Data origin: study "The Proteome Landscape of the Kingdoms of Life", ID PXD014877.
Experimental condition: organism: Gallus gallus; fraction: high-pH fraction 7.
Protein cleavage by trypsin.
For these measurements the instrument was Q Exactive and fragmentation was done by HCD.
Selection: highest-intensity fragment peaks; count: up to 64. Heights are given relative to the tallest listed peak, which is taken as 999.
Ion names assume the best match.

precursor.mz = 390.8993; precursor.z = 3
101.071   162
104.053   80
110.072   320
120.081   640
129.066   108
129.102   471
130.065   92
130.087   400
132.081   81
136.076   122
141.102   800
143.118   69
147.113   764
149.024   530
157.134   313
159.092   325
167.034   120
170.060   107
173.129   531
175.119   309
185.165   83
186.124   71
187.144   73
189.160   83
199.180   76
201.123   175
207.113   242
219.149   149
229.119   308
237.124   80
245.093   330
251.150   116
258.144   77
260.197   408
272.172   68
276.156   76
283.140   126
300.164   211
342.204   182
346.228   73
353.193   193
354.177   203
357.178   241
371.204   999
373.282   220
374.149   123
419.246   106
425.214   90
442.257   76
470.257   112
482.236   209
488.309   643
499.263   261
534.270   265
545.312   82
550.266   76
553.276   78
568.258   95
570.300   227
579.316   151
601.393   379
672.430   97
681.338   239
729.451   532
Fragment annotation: y1 +K 147.113; y2 +L 260.197; y3 +L 373.282; y3++ 187.144; y4 +D 488.309; y5 +L 601.393; y6 +A 672.430; y7 +G 729.451; b1 +[Carbamidomethyl]-K 186.124; b2 +N 300.164; b3 +A 371.204; b5 +AG 499.263; b6 +A 570.300; y1-H2O 129.102; y1-NH3 130.087; b2-NH3 283.140; b3-H2O 353.193; b3-NH3 354.177; b4-NH3 425.214; b5-NH3 482.236; b6-NH3 553.276; a2 272.172; AG-CO internal 101.071; AG internal 129.066; LD-CO internal 201.123; LD internal 229.119; LDL internal 342.204; GALD internal 357.178
Shortlist: {"[Carbamidomethyl]-KNAAGALDLLK": "70%", "K[Carbamidomethyl]NAAGALDLLK": "20%"}
The fragments leave the site open.
Precursor neutral mass: 1169.676 Da